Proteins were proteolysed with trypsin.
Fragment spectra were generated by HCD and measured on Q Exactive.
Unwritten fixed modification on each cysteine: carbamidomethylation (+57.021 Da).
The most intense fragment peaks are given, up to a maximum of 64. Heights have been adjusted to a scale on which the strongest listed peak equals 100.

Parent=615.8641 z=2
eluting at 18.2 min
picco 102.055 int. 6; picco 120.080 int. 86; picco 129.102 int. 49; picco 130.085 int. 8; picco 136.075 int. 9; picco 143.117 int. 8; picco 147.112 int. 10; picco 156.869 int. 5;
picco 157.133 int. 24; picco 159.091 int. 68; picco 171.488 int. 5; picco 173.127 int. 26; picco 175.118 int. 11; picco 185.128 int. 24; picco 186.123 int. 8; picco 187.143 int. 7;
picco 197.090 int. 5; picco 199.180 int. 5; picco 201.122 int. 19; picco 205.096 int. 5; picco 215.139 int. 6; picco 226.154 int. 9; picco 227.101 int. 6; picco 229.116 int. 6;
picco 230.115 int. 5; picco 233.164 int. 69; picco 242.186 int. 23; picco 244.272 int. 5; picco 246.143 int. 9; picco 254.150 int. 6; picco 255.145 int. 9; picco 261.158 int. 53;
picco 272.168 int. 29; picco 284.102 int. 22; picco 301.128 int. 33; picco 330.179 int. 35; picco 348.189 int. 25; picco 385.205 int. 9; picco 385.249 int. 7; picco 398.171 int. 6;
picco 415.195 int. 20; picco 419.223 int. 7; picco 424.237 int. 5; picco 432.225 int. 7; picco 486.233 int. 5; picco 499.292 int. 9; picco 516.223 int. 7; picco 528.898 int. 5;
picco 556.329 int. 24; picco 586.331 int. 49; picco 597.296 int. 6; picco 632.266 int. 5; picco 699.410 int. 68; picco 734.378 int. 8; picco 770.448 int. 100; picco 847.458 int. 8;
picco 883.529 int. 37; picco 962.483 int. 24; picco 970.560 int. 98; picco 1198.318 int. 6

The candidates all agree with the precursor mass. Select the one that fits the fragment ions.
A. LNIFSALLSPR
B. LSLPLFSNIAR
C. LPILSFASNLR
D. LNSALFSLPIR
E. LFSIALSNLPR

(E)

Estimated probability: 99%
Explained peaks:
immonium F: 120.080
internal-IA-CO: 157.133
internal-SI-CO: 173.127
y1+: 175.118
internal-IA: 185.128
internal-SI: 201.122
a2+: 233.164
y2-NH3+: 255.145
b2+: 261.158
y2+: 272.168
b3-H2O+: 330.179
b3+: 348.189
y3+: 385.249
internal-FSIA: 419.223
y4+: 499.292
y5+: 586.331
y6+: 699.410
y7+: 770.448
y8+: 883.529
y9+: 970.560